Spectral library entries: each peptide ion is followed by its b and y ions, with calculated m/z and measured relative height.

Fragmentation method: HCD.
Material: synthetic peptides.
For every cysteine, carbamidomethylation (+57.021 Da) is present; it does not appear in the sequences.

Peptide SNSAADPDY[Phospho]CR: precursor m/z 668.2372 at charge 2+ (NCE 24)
x=175.119 y=10 "y1"
x=202.082 y=170 "b2"
x=289.114 y=130 "b3"
x=335.150 y=30 "y2"
x=360.151 y=110 "b4"
x=395.633 y=60 "y5^2"
x=431.188 y=140 "b5"
x=453.147 y=30 "y6^2"
x=488.665 y=30 "y7^2"
x=524.184 y=30 "y8^2"
x=546.215 y=230 "b6"
x=567.700 y=180 "y9^2"
x=578.179 y=40 "y3"
x=624.721 y=10 "y10^2"
x=693.206 y=20 "y4"
x=790.259 y=1000 "y5"
x=905.286 y=530 "y6"
x=976.323 y=390 "y7"
x=1001.325 y=10 "b9"
x=1047.360 y=150 "y8"
x=1134.392 y=110 "y9"

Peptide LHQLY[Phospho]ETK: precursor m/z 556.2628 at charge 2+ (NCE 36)
x=147.113 y=170 "y1"
x=248.160 y=290 "y2"
x=251.150 y=1000 "b2"
x=377.203 y=40 "y3"
x=379.209 y=250 "b3"
x=492.293 y=50 "b4"
x=499.721 y=580 "y7^2"
x=620.233 y=200 "y4"
x=733.317 y=300 "y5"
x=735.323 y=60 "b5"
x=861.375 y=90 "y6"
x=864.365 y=30 "b6"
x=998.434 y=30 "y7"

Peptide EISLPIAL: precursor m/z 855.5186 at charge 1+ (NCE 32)
x=132.102 y=30 "y1"
x=203.139 y=110 "y2"
x=243.134 y=200 "b2"
x=316.223 y=60 "y3"
x=330.166 y=280 "b3"
x=413.276 y=1000 "y4"
x=443.250 y=30 "b4"
x=526.360 y=70 "y5"
x=540.303 y=50 "b5"

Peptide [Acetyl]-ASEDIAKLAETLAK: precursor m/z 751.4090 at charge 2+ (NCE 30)
x=147.113 y=350 "y1"
x=201.087 y=170 "b2"
x=218.150 y=560 "y2"
x=330.130 y=160 "b3"
x=331.234 y=160 "y3"
x=432.282 y=340 "y4"
x=437.274 y=50 "y8^2"
x=445.157 y=1000 "b4"
x=471.251 y=40 "b9^2"
x=472.792 y=70 "y9^2"
x=529.334 y=250 "y10^2"
x=535.772 y=50 "b10^2"
x=558.241 y=520 "b5"
x=561.324 y=180 "y5"
x=586.296 y=130 "b11^2"
x=586.848 y=330 "y11^2"
x=629.278 y=250 "b6"
x=632.361 y=410 "y6"
x=651.369 y=230 "y12^2"
x=694.885 y=600 "y13^2"
x=745.445 y=620 "y7"
x=757.373 y=60 "b7"
x=870.457 y=230 "b8"
x=873.540 y=550 "y8"
x=941.494 y=130 "b9"
x=944.578 y=990 "y9"
x=1057.662 y=170 "y10"
x=1070.536 y=160 "b10"
x=1171.584 y=120 "b11"
x=1172.688 y=250 "y11"
x=1284.668 y=40 "b12"
x=1301.731 y=40 "y12"
x=1355.705 y=40 "b13"

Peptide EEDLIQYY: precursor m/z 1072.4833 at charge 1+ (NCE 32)
x=182.081 y=400 "y1"
x=259.092 y=100 "b2"
x=345.145 y=130 "y2"
x=374.119 y=1000 "b3"
x=473.203 y=40 "y3"
x=487.203 y=440 "b4"
x=600.288 y=110 "b5"
x=728.346 y=30 "b6"
x=891.409 y=20 "b7"

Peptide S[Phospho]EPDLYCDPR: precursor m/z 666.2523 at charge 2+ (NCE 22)
x=175.119 y=10 "y1"
x=272.172 y=470 "y2"
x=297.048 y=20 "b2"
x=387.199 y=30 "y3"
x=518.232 y=1000 "y8^2"
x=547.229 y=100 "y4"
x=622.212 y=40 "b5"
x=710.293 y=210 "y5"
x=785.275 y=20 "b6"
x=823.377 y=60 "y6"
x=938.404 y=40 "y7"
x=1035.456 y=180 "y8"
x=1060.333 y=30 "b8"

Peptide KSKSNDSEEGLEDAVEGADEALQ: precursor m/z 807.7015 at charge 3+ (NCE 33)
x=147.076 y=1000 "y1"
x=216.134 y=90 "b2"
x=260.160 y=214 "y2"
x=344.229 y=112 "b3"
x=531.739 y=79 "b10^2"
x=588.281 y=67 "b11^2"
x=652.802 y=101 "b12^2"
x=660.331 y=169 "b6"
x=710.315 y=573 "b13^2"
x=745.834 y=820 "b14^2"
x=747.363 y=79 "b7"
x=795.368 y=663 "b15^2"
x=859.889 y=360 "b16^2"
x=876.406 y=157 "b8"
x=888.400 y=315 "b17^2"
x=923.919 y=393 "b18^2"
x=981.432 y=944 "b19^2"
x=1005.448 y=214 "b9"
x=1045.953 y=506 "b20^2"
x=1062.470 y=157 "b10"
x=1081.472 y=292 "b21^2"
x=1138.014 y=79 "b22^2"
x=1175.554 y=169 "b11"
x=1304.596 y=101 "b12"
x=1419.623 y=101 "b13"

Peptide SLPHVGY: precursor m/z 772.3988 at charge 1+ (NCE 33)
x=182.081 y=20 "y1"
x=201.123 y=50 "b2"
x=239.103 y=10 "y2"
x=298.176 y=70 "b3"
x=338.171 y=30 "y3"
x=435.235 y=570 "b4"
x=475.230 y=240 "y4"
x=534.303 y=300 "b5"
x=572.283 y=1000 "y5"
x=591.325 y=60 "b6"

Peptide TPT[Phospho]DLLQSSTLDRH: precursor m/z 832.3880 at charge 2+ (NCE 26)
x=156.077 y=190 "y1"
x=199.108 y=190 "b2"
x=312.178 y=260 "y2"
x=380.122 y=60 "b3"
x=427.205 y=120 "y3"
x=495.149 y=410 "b4"
x=528.775 y=80 "y9^2"
x=540.289 y=120 "y4"
x=585.317 y=120 "y10^2"
x=608.233 y=380 "b5"
x=641.337 y=190 "y5"
x=642.831 y=220 "y11^2"
x=721.317 y=250 "b6"
x=728.369 y=350 "y6"
x=733.338 y=720 "y12^2"
x=754.853 y=110 "b13^2"
x=781.864 y=140 "y13^2"
x=815.401 y=1000 "y7"
x=849.375 y=180 "b7"
x=943.459 y=890 "y8"
x=1056.543 y=790 "y9"
x=1169.627 y=290 "y10"
x=1284.654 y=280 "y11"
x=1508.699 y=130 "b13"

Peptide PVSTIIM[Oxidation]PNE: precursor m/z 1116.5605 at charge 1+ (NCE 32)
x=197.128 y=150 "b2"
x=284.160 y=470 "b3"
x=359.156 y=1000 "y3"
x=385.208 y=690 "b4"
x=498.292 y=610 "b5"
x=506.192 y=400 "y4"
x=611.376 y=440 "b6"
x=758.412 y=200 "b7"

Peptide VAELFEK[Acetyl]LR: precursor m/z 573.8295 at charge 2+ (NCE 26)
x=171.113 y=480 "b2"
x=175.119 y=90 "y1"
x=288.203 y=110 "y2"
x=300.155 y=510 "b3"
x=367.713 y=120 "y5^2"
x=413.239 y=150 "b4"
x=424.255 y=60 "y6^2"
x=458.309 y=180 "y3"
x=488.777 y=70 "y7^2"
x=524.295 y=50 "y8^2"
x=560.308 y=50 "b5"
x=587.351 y=460 "y4"
x=689.350 y=20 "b6"
x=734.420 y=1000 "y5"
x=847.504 y=500 "y6"
x=859.456 y=20 "b7"
x=972.540 y=10 "b8"
x=976.546 y=500 "y7"
x=1047.583 y=200 "y8"

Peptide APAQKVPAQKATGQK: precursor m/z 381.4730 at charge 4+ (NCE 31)
x=147.113 y=300 "y1"
x=169.097 y=340 "b2"
x=240.134 y=250 "b3"
x=275.171 y=30 "y2"
x=310.179 y=250 "y9^3"
x=332.193 y=70 "y3"
x=368.193 y=70 "b4"
x=380.719 y=30 "y7^2"
x=416.238 y=200 "y8^2"
x=433.241 y=170 "y4"
x=464.764 y=1000 "y9^2"
x=484.616 y=170 "y14^3"
x=496.288 y=120 "b5"
x=504.278 y=230 "y5"
x=514.298 y=90 "y10^2"
x=578.346 y=60 "y11^2"
x=595.356 y=30 "b6"
x=632.373 y=150 "y6"
x=677.894 y=30 "y13^2"
x=760.431 y=80 "y7"
x=831.468 y=100 "y8"
x=928.521 y=150 "y9"

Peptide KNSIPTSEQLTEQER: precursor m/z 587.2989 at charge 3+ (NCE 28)
x=175.119 y=70 "y1"
x=243.145 y=50 "b2"
x=270.661 y=10 "b5^2"
x=304.162 y=80 "y2"
x=321.184 y=10 "b6^2"
x=330.177 y=20 "b3"
x=331.659 y=100 "y5^2"
x=388.201 y=60 "y6^2"
x=429.222 y=40 "b8^2"
x=432.220 y=240 "y3"
x=443.261 y=390 "b4"
x=452.230 y=30 "y7^2"
x=493.251 y=60 "b9^2"
x=540.314 y=20 "b5"
x=549.793 y=40 "b10^2"
x=560.267 y=10 "y9^2"
x=561.263 y=350 "y4"
x=600.317 y=20 "b11^2"
x=641.362 y=120 "b6"
x=659.318 y=220 "y11^2"
x=662.310 y=1000 "y5"
x=728.394 y=110 "b7"
x=775.394 y=400 "y6"
x=857.436 y=120 "b8"
x=903.453 y=150 "y7"
x=985.495 y=200 "b9"
x=1032.496 y=20 "y8"
x=1098.579 y=30 "b10"
x=1119.528 y=20 "y9"